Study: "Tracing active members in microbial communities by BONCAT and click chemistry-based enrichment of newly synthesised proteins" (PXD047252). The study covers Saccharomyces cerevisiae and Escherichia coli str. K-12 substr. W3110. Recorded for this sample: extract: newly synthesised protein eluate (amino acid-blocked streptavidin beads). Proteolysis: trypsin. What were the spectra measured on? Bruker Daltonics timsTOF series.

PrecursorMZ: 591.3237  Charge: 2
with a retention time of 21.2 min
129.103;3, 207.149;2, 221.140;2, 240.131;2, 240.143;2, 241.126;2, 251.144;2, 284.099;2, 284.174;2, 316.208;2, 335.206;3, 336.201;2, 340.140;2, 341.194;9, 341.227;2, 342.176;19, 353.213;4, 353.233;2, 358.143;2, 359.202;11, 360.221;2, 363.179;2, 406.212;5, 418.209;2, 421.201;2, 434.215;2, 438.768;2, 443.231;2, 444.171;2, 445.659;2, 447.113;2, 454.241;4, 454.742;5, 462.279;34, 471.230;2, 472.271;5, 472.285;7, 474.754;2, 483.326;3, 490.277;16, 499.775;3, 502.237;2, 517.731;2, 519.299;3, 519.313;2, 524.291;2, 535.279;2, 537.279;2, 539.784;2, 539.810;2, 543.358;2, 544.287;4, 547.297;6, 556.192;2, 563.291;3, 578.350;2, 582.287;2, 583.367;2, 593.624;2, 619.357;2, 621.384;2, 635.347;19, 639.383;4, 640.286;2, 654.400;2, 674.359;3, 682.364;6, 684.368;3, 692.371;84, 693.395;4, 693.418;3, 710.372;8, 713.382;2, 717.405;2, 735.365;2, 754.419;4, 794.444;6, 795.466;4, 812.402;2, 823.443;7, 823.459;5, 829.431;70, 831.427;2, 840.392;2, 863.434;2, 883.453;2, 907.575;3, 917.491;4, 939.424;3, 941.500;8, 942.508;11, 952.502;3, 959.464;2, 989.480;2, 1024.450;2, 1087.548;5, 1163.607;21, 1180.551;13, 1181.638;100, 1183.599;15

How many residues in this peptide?
It has 10 residues.

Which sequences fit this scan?
1. [-17.0265]-QKLHGYLPSR, confident, 99%

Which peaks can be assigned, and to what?
y3 359.202 | y4 472.285 | y5 635.347 | y6 692.371 | y7 829.431 | y8 942.508 | b2 240.131 | b3 353.213 | b4 490.277 | b5 547.297 | b6 710.372 | b7 823.443 | y3-18 341.194 | y3-17 342.176 | y6-18 674.359 | y7-17 812.402 | y7-18^2 406.212 | b3-18 335.206 | b4-18 472.271 | a4 462.279 | a5 519.299 | a6 682.364 | p 1181.638 | int(LHGY) 471.230

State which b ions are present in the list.
b2, b3, b4, b5, b6 and b7.